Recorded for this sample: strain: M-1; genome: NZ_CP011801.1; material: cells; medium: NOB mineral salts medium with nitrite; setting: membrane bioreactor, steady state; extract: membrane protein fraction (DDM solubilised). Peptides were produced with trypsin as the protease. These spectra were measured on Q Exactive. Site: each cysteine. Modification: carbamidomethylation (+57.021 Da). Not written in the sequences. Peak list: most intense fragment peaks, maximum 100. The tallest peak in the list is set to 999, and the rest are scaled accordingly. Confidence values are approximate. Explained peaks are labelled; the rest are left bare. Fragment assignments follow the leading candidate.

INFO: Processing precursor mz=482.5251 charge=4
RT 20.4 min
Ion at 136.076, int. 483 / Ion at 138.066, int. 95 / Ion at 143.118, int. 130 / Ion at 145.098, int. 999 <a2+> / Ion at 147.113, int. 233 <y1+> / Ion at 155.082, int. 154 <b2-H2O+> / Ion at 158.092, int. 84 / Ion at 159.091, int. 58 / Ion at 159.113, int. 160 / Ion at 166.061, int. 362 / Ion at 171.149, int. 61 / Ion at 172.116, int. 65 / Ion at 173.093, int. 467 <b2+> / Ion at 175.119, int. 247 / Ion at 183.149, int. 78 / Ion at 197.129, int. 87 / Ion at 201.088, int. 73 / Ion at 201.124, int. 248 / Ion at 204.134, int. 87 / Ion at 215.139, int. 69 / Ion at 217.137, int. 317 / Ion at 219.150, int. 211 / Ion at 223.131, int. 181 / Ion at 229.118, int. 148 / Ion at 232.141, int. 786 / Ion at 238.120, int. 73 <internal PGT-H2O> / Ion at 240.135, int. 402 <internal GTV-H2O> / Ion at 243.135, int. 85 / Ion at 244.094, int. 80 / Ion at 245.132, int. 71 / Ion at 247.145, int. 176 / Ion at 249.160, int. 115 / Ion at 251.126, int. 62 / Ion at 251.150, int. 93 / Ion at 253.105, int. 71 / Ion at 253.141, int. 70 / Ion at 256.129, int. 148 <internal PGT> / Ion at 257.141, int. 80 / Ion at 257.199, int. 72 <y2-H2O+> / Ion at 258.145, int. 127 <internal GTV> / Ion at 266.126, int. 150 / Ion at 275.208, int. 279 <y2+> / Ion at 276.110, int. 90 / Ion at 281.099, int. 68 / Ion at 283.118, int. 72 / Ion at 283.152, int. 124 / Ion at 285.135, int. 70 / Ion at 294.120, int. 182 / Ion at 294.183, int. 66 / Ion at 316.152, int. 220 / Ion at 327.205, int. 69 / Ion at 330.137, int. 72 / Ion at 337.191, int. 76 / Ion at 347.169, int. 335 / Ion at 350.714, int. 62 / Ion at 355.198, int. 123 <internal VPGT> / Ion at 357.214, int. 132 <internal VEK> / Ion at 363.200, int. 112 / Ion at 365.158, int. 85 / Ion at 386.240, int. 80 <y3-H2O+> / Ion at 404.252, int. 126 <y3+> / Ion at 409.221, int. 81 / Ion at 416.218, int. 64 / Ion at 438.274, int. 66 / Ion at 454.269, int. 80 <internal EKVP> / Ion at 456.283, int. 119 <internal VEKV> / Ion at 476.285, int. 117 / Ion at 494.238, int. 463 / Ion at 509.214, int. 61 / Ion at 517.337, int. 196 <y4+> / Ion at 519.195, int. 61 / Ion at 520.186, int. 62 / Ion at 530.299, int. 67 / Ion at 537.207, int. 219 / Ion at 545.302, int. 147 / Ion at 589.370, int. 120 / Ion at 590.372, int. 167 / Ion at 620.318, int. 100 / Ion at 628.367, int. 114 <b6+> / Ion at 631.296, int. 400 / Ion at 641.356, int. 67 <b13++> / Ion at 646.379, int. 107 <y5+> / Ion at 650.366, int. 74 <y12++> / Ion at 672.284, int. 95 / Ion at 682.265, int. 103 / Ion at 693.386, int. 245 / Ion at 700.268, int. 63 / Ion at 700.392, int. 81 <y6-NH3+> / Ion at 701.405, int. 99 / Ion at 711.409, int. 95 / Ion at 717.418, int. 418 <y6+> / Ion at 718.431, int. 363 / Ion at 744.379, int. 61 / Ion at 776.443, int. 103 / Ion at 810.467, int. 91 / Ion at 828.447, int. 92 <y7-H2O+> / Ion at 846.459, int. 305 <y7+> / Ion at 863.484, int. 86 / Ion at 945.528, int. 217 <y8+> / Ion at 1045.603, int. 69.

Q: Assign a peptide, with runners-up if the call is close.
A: TAVEKVPGTVVEAELEKK
Certainty: secure, 99%

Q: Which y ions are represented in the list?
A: y1, y2, y3, y4, y5, y6, y7, y8 and y12.